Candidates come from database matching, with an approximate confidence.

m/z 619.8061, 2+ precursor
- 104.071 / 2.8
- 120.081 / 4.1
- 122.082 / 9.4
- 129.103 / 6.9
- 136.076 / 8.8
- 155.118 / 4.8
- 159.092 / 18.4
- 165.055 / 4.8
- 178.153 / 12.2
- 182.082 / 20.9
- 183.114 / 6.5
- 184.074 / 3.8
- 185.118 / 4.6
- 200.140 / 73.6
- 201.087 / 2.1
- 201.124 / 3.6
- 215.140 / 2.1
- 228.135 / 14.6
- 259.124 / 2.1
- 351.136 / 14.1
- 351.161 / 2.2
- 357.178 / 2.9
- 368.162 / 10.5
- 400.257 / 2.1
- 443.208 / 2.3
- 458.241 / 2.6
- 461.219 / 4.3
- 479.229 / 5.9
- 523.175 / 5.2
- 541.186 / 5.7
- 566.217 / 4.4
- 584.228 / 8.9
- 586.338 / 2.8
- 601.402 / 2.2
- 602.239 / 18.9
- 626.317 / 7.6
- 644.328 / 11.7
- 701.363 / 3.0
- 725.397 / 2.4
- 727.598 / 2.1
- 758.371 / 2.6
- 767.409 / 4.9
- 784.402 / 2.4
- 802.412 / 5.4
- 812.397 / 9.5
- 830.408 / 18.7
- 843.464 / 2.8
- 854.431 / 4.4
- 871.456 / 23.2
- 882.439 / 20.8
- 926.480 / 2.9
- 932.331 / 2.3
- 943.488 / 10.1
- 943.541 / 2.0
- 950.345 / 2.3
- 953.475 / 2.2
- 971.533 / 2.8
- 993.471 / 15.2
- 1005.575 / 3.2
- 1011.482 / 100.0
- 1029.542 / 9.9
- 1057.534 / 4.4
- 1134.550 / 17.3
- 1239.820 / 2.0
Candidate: NIEDKTGLWY
Confidence: 99%
Mods: none
Chemical formula: C57H83N13O18
Precursor error: -0.2 ppm
Intensity explained: 57%
Cleavages seen: 6 of 9
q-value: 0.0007
Protein's organism: Homo sapiens
Peak labels: 136.08: immonium Y; 159.09: immonium W; 182.08: y1; 200.14: a2; 228.14: b2; 357.18: b3; 368.16: y2; 400.26: int(KTGL); 458.24: int(TGLW); 758.37: b7; 767.41: y6; 843.46: a8; 854.43: b8-NH3; 871.46: b8; 882.44: y7; 993.47: y8-H2O; 1011.48: y8; 1029.54: a9; 1057.53: b9

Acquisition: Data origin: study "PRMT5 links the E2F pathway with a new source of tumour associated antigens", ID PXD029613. The sample is from Homo sapiens. Sample conditions: strain: HCT116; material: colon cancer cells. Protease treatment was omitted before the peptides were measured. The mass spectrometer used for acquisition was Orbitrap Fusion Lumos.